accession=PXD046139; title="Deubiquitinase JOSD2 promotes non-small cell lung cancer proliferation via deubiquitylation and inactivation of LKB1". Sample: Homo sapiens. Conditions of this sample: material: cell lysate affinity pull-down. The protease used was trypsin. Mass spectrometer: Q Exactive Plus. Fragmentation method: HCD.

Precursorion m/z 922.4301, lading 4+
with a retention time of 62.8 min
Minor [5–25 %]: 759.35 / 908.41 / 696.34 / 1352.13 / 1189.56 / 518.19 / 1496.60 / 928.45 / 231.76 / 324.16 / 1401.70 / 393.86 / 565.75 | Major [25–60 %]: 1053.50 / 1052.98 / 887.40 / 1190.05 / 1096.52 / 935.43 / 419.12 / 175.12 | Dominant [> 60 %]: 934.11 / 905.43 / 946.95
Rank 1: C[Carbamidomethyl]EEVQLQPPEVWSPDPC[Carbamidomethyl]QPHSHDFLTDAIVR (prob. 0.90)
Theoretical neutral mass: 3685.6930 Da; Precursor mass error: -0.5 ppm; Share of listed intensity explained: 63%; Bonds covered: 10 of 30; Protein match: E3 ubiquitin-protein ligase TRIM41 (TRIM41, Q8WV44); Residues: 389-419; Species: Homo sapiens; Stretches of unproven order: C1-E3, Q5-L6, P9-V11, P14-D15, P16-V30
Marked peaks:
y1	175.12
y16^2	946.95
y18^2	1052.98
y19^2	1096.52
y20^2	1189.56
y23^2	1352.13
y24^3	934.11
b3	419.12
b4	518.19
b6	759.35
b7	887.40
int. PPE	324.16
int. PPEVWS	696.34
y20^2 isotope	1190.05